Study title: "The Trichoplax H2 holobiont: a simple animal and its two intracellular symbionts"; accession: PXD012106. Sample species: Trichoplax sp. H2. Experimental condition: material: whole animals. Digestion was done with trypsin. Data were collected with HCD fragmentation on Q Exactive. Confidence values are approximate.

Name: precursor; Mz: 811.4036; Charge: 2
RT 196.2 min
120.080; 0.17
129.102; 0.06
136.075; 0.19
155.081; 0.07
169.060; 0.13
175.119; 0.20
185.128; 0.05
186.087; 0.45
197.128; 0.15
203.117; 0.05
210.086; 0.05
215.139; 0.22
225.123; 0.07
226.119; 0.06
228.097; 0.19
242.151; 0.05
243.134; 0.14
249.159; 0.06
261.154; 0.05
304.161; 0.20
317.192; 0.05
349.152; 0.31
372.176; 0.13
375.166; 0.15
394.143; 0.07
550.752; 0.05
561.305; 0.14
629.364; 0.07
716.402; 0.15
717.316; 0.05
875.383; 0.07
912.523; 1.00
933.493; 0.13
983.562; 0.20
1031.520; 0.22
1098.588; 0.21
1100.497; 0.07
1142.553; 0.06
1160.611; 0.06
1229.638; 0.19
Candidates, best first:
1) GSTFMDAPVSGGVVAAR	almost certain
Mods: none
Matched intensity: 46%
Backbone bonds with an ion: 7 of 16
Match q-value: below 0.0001
Order not fixed by the main ion series: G1-F4, P8-V9, S10-V14
Peak assignments:
- 120.080: F immonium
- 175.119: y_1
- 197.128: internal PV
- 228.097: b_3-H2O
- 242.151: internal VAA
- 317.192: y_3
- 375.166: b_4-H2O
- 394.143: internal FMD
- 716.402: y_8
- 912.523: y_10
- 983.562: y_11
- 1098.588: y_12
- 1229.638: y_13